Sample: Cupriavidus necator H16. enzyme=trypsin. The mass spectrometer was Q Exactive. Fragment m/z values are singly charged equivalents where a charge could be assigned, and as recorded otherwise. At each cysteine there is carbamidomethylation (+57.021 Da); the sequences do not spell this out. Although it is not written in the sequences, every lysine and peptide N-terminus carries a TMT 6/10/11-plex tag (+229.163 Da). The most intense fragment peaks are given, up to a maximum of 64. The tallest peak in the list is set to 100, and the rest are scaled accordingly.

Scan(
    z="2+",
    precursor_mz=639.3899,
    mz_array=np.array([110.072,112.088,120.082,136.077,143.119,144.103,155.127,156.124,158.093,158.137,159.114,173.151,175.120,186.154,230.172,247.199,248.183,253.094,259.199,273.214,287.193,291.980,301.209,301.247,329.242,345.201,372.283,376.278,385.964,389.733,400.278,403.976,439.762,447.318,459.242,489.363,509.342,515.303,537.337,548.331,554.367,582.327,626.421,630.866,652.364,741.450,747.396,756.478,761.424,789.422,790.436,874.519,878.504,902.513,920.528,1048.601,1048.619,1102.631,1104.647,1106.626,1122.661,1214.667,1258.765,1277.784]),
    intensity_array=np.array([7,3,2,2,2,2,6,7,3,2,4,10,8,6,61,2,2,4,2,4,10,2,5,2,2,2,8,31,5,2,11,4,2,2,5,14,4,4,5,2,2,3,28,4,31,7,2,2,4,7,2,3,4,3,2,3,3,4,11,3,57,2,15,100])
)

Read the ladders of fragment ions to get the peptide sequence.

The precursor m/z of 639.3899 at charge 2+ translates to a neutral mass of 1276.765 Da.

y series, C-terminal residue first, counted from water plus a proton (19.018):
y1 376.278: +357.260 = K(+229.16)
y2 489.363: +113.085 = L/I
y3 626.421: +137.058 = H
y4 741.450: +115.029 = D
y5 878.504: +137.054 = H
Intact peptide (MH+) less the final y ion: 399.27 = a gap that may be A + V, or G + L/I, after taking off the terminal +229.16 (this step gives no order)

b series, N-terminal end first, starting from the mass of a proton (1.007):
b1 287.193: +286.186 = G with the terminal +229.16
b2 400.278: +113.085 = L/I
b3 537.337: +137.059 = H
b4 652.364: +115.027 = D
b5 789.422: +137.058 = H
b6 902.513: +113.091 = L/I
What remains between the final b ion and the whole peptide (MH+, less water)? 357.25 = K(+229.16)

Spectrum assigned to GLHDHLK (calc. 1276.766 Da). Telling L from I takes more than these masses.

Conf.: 99%
Fragment annotation: prec (1277.784), tag ion (230.172), b4 (652.364), y1 (376.278), y3 (626.421), y2 (489.363), b2 (400.278), b1 (287.193), a2 (372.283), b5 (789.422), imm(H) (110.072), y4 (741.450), b3 (537.337), a3 (509.342), y5 (878.504), b6 (902.513), a6 (874.519), a1 (259.199), y5(2+) (439.762)